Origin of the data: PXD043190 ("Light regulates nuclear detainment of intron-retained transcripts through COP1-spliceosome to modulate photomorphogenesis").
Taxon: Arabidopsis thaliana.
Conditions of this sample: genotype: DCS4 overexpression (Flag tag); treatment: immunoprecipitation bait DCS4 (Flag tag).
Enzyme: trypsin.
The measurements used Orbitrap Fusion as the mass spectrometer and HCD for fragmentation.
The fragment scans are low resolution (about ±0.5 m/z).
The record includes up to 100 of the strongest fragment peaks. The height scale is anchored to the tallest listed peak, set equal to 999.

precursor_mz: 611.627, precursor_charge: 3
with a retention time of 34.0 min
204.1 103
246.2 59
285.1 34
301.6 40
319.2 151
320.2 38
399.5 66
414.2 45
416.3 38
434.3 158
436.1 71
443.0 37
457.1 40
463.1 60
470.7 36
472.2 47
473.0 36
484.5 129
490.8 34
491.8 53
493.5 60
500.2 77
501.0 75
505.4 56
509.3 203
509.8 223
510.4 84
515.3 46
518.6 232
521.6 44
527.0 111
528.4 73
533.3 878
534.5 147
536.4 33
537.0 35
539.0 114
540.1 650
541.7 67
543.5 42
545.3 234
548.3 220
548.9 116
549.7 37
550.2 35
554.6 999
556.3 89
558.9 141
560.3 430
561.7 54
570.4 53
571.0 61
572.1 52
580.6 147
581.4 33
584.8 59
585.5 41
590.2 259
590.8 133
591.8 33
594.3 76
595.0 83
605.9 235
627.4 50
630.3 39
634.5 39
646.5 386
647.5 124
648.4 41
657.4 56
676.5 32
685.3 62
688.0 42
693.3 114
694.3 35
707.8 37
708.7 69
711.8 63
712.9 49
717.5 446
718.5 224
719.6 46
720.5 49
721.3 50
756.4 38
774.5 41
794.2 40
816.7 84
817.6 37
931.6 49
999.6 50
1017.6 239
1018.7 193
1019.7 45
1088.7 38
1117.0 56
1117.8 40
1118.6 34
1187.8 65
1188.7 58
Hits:
1. DKFHEGTSDVAIVDDGK 99%
Modified residues: none
Elemental formula: C78H121N21O30
Calculated monoisotopic mass: 1831.8588 Da
Intensity explained: 37%
Bond coverage: 11 of 16
Measured neutral mass: 1831.859 Da
Residues the ladder does not order: D1-H4, T7-S8, G16-K17
Identified fragments:
y2+: 204.1
y3+: 319.2
y4+: 434.3
b9++: 509.3
b4+: 528.4
y5+: 533.3
b10++: 558.9
y11++: 560.3
b11++: 594.3
p-H2O+++: 605.9
y6+: 646.5
y6+ isotope: 647.5
b5+: 657.4
y7+: 717.5
y7+ isotope: 718.5
y8+: 816.7
y8+ isotope: 817.6
y9+: 931.6
b9+: 1017.6
b11+: 1187.8
b11+ isotope: 1188.7